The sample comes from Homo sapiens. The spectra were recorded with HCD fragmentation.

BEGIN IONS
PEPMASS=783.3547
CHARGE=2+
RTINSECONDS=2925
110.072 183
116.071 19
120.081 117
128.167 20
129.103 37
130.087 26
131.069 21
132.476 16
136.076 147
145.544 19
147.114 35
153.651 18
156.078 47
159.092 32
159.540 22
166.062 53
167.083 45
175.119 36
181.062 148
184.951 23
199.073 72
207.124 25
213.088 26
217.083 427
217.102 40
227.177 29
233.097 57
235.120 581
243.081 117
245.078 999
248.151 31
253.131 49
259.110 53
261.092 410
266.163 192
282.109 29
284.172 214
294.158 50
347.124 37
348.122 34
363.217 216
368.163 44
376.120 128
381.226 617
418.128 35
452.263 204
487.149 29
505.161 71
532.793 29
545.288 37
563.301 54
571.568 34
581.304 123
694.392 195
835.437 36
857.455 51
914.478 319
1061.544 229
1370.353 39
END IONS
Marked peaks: 147.114 y1 +K; 284.172 y2 +H; 381.226 y3 +P; 452.263 y4 +A; 581.304 y5 +E; 694.392 y6 +I; 857.455 y7 +Y; 914.478 y8 +G; 1061.544 y9 +F; 245.078 b2 +DE; 376.120 b3 +M; 505.161 b4 +E; 129.103 y1-H2O; 130.087 y1-NH3; 266.163 y2-H2O; 363.217 y3-H2O; 563.301 y5-H2O; 487.149 b4-H2O; 217.083 a2; 348.122 a3; 207.124 internal-PH-CO; 233.097 internal-EM-CO; 235.120 internal-PH; 243.081 internal-EM-H2O; 261.092 internal-EM; 368.163 internal-FGY; 110.072 imm. H; 120.081 imm. F; 136.076 imm. Y
Interpretation: DEMEFGYIEAPHK
Chance of being right: 99%
Mods: none
Monoisotopic mass: 1564.6868 Da
Precursor error: +5.1 ppm
Explained intensity: 84%
Order not fixed by the main ion series: D1-E2